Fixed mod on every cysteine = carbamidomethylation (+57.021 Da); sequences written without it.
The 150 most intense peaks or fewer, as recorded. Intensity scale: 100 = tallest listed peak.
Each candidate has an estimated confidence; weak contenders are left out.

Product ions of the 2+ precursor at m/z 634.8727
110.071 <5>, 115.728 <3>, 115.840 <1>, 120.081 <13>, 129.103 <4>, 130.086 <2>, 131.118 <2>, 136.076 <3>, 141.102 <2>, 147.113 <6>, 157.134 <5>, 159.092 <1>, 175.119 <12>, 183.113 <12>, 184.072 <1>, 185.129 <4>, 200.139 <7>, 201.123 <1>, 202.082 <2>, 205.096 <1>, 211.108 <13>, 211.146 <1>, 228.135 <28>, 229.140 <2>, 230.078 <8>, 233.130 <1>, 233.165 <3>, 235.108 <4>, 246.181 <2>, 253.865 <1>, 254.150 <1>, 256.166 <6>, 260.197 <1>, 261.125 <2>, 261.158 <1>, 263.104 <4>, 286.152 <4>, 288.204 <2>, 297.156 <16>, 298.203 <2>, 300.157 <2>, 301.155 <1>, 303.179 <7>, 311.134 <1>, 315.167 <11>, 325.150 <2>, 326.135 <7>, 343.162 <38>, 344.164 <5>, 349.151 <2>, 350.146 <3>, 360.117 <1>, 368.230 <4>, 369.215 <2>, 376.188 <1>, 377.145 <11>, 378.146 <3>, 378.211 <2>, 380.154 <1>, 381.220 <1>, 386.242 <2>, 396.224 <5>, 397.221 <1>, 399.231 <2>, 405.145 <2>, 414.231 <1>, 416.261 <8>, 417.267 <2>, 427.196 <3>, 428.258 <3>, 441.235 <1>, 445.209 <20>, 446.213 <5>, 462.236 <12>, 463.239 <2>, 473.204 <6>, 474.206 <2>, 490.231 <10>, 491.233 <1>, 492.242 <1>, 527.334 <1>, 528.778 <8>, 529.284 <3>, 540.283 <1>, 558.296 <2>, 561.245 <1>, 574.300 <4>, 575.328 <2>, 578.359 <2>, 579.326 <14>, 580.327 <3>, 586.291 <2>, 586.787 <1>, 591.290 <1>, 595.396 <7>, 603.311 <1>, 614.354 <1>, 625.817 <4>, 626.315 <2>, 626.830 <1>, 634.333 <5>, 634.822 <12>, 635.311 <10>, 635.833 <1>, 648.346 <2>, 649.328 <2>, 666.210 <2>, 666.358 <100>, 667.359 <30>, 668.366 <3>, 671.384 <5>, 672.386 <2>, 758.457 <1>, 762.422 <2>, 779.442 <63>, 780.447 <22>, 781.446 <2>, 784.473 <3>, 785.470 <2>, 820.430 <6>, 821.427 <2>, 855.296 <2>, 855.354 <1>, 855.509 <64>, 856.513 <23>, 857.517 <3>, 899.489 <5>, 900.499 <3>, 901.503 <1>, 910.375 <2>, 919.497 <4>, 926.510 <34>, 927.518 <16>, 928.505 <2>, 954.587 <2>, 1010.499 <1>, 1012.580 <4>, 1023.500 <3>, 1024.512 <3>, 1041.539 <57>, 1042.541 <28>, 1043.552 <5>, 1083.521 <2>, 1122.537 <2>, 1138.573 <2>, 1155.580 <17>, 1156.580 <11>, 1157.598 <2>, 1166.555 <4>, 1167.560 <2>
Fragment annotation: imm. Y (136.076); y1 (175.119); a2 (200.139); b2-NH3 (211.108); b2 (228.135); b2 13C (229.140); y2 (288.204); b3-H2O (297.156); y5++ (298.203); b3 (315.167); a4 (386.242); b4-H2O (396.224); b4 (414.231); y7++ (428.258); y5 (595.396); y6 (758.457); y7 (855.509); y7 13C (856.513); y7 13C2 (857.517); y8 (954.587)
Candidate: LNSVPYPPLLR - 0.99
Monoisotopic mass: 1267.7289 Da | Error: +1.6 ppm | Cleavages seen: 7 of 10 | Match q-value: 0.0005 | Source protein: Small ribosomal subunit protein mS34 (Mrps34, Q9JIK9) | Species: Mus musculus | Neutral mass: 1267.731 Da

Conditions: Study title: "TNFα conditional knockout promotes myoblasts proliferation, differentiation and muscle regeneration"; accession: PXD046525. The sample comes from Mus musculus. Sample details: material: primary myoblasts; genotype: floxed control (Tnf flox); time: 2 days differentiation; extract: cytoplasmic protein fraction. Proteins were cut into peptides with trypsin. Acquisition: HCD on Orbitrap Exploris 480.